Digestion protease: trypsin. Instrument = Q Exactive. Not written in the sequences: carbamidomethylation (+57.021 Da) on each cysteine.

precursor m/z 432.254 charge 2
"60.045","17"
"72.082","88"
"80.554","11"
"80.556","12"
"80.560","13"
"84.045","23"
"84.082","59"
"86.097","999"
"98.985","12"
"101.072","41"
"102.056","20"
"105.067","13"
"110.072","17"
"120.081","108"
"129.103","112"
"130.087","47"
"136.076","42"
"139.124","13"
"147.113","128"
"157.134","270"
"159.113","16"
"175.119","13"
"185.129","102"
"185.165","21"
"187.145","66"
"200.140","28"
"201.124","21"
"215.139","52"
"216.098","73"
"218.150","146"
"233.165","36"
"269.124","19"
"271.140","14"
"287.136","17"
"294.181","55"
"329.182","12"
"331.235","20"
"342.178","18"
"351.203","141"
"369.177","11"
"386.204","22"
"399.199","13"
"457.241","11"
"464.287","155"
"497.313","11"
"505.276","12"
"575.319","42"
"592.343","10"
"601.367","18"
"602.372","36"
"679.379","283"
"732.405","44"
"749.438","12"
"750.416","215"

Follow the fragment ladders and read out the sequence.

Precursor neutral mass is 862.493 Da (m/z 432.254, charge state 2+).

Beginning at water plus a proton (19.018), read the y ions from the C-terminus:
y1 147.113: +128.095 = K
y2 294.181: +147.068 = F
y3 351.203: +57.022 = G
y4 464.287: +113.084 = L/I
y5 592.343: +128.056 = Q
y6 679.379: +87.036 = S
y7 750.416: +71.037 = A
MH+ exceeds the last y ion by 113.08, corresponding to L/I

Matched peptide: LASQLGFK. Calculated mass: 862.491 Da. Note that the steps do not separate L from I.

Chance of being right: 99%
Identified fragments: immonium S (60.05), immonium Q-NH3 (84.05), immonium K-NH3 (84.08), immonium L/I (86.10), immonium Q (101.07), immonium F (120.08), y1-H2O (129.10), y1-NH3 (130.09), y1 (147.11), a2 (157.13), b2 (185.13), internal SQ (216.10), internal ASQ-H2O (269.12), internal ASQ (287.14), y2 (294.18), internal SQL (329.18), y3 (351.20), internal SQLG (386.20), y4 (464.29), y5-NH3 (575.32), y5 (592.34), y6 (679.38), y7-H2O (732.41), y7 (750.42)